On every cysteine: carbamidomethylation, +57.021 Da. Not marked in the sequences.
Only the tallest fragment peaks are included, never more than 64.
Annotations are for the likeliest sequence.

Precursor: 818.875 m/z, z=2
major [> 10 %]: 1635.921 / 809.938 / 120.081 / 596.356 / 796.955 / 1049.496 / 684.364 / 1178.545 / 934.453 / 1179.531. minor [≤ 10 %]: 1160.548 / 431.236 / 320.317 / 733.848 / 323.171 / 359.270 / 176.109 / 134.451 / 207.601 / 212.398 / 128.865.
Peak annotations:
m/z 684.36: y5
m/z 934.45: y7 +SY
m/z 1049.50: y8 +D
m/z 1178.55: y9 +E
m/z 120.08: imm. F
Suggested sequence: [-17.0265]-QSLFEDSYHQIMR
Probability: 90%
Modified residues: cyclisation to pyroglutamate on the N-terminus
Molecular formula: C72H105N19O23S
Calculated monoisotopic mass: 1635.7351 Da
Bonds covered: 4 of 12
Neutral mass: 1635.735 Da
Residues whose order the peaks leave open: Q1-F4, S7-Y8, H9-R13

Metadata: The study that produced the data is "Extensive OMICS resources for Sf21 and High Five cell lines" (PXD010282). Species listed for the study: Spodoptera frugiperda and Trichoplusia ni. Sample conditions: strain: High Five; material: cells; extract: tryptic peptides, high pH reversed-phase prefractionated; method: MaxQuant Andromeda peak list, HCD FTMS. The digesting enzyme was trypsin. Peaks come from MaxQuant's processed lists, in which most multiply charged fragments are given as 1+.